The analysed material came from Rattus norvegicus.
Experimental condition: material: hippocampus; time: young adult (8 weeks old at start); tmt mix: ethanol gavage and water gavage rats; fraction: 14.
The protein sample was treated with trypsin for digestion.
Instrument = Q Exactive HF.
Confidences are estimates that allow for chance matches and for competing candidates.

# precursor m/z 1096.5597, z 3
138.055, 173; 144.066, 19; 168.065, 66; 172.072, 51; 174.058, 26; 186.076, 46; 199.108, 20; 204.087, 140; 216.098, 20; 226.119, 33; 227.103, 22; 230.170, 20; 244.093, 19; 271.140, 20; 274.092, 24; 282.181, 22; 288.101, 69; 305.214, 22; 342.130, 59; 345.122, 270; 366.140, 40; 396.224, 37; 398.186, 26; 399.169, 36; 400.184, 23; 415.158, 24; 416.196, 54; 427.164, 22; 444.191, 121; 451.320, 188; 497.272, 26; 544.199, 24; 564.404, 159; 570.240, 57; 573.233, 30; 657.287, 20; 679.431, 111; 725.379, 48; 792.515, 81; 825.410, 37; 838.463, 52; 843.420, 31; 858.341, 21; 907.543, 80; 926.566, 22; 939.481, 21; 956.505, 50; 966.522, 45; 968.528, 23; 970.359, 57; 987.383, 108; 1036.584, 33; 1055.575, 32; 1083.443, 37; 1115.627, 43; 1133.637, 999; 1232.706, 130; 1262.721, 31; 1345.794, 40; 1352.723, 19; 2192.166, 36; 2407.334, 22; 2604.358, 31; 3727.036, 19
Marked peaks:
451.320	y1
564.404	y2
679.431	y3
792.515	y4
907.543	y5
1036.584	y6
1133.637	y7
1232.706	y8
1345.794	y9
174.058	b1
288.101	b2
345.122	b3
444.191	b4
573.233	b5
858.341	b8
987.383	b9
1115.627	y7-H2O
427.164	b4-NH3
970.359	b9-NH3
1083.443	b10-NH3
416.196	a4
172.072	internal-NG
199.108	internal-PE-CO
216.098	internal-NT
227.103	internal-PE
244.093	internal-NE
271.140	internal-NGV
282.181	internal-PLA
342.130	internal-PED
396.224	internal-PLAN
400.184	internal-NGVE
415.158	internal-EGNN
497.272	internal-PLANT
570.240	internal-PEDLD
305.214	intact tag
Suggested sequence: (ac)-MNGVEGNNELPLANTSTSALVPEDLDLK(tmtpro) 99%
Mods: acetylation on the N-terminus and a TMTpro tag on K28
Formula: C134[13C]7H232N34[15N]2O51S
Error: +0.3 ppm
Matched intensity: 72%
Backbone bonds with an ion: 16 of 27
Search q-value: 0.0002
Source protein: RCG19966 (Tspyl4, F7EPM0)
Neutral mass: 3286.657 Da